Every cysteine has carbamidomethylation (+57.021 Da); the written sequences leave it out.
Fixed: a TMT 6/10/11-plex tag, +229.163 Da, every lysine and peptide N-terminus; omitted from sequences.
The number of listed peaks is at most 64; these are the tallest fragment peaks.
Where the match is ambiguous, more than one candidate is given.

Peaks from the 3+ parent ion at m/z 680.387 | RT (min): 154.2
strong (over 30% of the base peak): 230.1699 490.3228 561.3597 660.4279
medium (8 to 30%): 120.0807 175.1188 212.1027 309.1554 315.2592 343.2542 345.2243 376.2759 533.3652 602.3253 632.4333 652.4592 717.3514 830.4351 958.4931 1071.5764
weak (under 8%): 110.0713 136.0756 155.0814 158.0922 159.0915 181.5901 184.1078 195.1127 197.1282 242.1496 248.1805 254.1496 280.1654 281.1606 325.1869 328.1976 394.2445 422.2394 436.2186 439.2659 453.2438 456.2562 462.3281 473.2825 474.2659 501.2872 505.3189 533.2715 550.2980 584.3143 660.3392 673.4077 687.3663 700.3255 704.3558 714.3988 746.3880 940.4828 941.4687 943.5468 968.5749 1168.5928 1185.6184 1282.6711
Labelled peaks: 175.1188: y1 +R, 345.2243: y3 +GL, 473.2825: y4 +Q, 602.3253: y5 +E, 717.3514: y6 +N(deam), 830.4351: y7 +L, 958.4931: y8 +Q, 1071.5764: y9 +L, 1185.6184: y10 +N, 1282.6711: y11 +P, 343.2542: b1 +L, 490.3228: b2 +F, 561.3597: b3 +A, 660.4279: b4 +V, 968.5749: b7 +PPN, 158.0922: y1-NH3, 328.1976: y3-NH3, 456.2562: y4-NH3, 584.3143: y5-H2O, 700.3255: y6-NH3, 940.4828: y8-H2O, 941.4687: y8-NH3, 1168.5928: y10-NH3, 315.2592: a1, 462.3281: a2, 533.3652: a3, 632.4333: a4, 184.1078: internal PN-CO, 195.1127: internal PP, 197.1282: internal VP, 212.1027: internal PN, 242.1496: internal LQ, 309.1554: internal PPN, 325.1869: internal PNL, 422.2394: internal PPNL, 453.2438: internal PNLQ, 550.2980: internal PPNLQ, 120.0807: immonium F, 230.1699: cleaved tag
Hits:
1) LFAVPPNLQLN(deam)EQGLR | 99%
PTMs: deamidation on N11; Chemical formula: C90[13C]4H152N23[15N]O26; Backbone bonds with an ion: 14 of 15; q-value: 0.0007; Precursor neutral mass: 2038.139 Da; Order not shown by the fragments: G14-L15

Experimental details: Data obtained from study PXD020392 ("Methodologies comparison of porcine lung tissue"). Sample source (organism): Sus scrofa domesticus. Recorded for this sample: material: lung tissue; tmt mix: control and hydrogen sulfide inhalation lung samples; fraction: fraction 4. Digestion: trypsin. Note that the data were acquired on Orbitrap Fusion Lumos with HCD fragmentation.